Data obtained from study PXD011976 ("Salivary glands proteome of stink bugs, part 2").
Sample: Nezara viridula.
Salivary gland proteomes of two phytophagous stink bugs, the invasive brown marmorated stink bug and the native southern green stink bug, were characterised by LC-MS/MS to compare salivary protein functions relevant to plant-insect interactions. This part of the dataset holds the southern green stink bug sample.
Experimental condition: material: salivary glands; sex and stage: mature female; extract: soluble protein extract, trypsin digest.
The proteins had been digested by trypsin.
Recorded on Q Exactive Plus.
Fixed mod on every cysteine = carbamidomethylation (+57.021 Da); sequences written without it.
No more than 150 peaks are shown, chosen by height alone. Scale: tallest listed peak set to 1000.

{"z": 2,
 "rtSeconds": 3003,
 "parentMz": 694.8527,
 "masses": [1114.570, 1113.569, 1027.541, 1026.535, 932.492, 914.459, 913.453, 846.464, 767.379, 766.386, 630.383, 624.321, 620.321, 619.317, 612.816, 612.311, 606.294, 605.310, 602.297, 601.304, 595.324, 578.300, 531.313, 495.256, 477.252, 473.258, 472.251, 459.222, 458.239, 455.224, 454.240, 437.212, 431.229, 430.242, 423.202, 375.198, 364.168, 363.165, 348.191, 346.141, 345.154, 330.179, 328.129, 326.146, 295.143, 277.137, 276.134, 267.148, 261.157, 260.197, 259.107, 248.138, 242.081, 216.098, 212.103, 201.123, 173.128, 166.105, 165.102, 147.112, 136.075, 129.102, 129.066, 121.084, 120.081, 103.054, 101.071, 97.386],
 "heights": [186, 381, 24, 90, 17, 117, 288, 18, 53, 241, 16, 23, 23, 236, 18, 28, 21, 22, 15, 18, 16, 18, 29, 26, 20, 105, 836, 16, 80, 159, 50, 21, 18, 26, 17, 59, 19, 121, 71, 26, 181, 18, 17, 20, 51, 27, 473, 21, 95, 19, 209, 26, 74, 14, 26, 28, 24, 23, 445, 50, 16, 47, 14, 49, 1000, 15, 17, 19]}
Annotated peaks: 147.11 y1 +K, 261.16 y2 +N, 375.20 y3 +N, 472.25 y4 +P, 619.32 y5 +F, 766.39 y6 +F, 913.45 y7 +F, 1026.54 y8 +L, 1113.57 y9 +S, 276.13 b2 +FQ, 363.17 b3 +S, 129.10 y1-H2O, 454.24 y4-H2O, 455.22 y4-NH3, 602.30 y5-NH3, 612.31 y10-H2O 2+, 259.11 b2-NH3, 345.15 b3-H2O, 346.14 b3-NH3, 458.24 b4-H2O, 459.22 b4-NH3, 605.31 b5-H2O, 606.29 b5-NH3, 248.14 a2, 173.13 int SL-CO, 201.12 int SL, 212.10 int PN, 216.10 int QS, 267.15 int FF-CO, 295.14 int FF, 326.15 int PNN, 330.18 int SLF-H2O, 348.19 int SLF, 495.26 int SLFF, 101.07 Imm-Q, 120.08 Imm-F, 121.08 Imm-F isotope, 277.14 b2 isotope, 364.17 b3 isotope, 473.26 y4 isotope, 612.82 y10-H2O 2+ isotope, 620.32 y5 isotope, 914.46 y7 isotope, 1027.54 y8 isotope, 1114.57 y9 isotope
Proposed peptides:
#1 FQSLFFFPNNK 0.99
Modified residues: none
Molecular formula: C69H93N15O16
Mass error: -1.2 ppm
Cleavages seen: 9 of 10
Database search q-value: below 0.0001
Protein match: PWWP domain-containing protein (NEZAVI_LOCUS12642, A0A9P0HL96)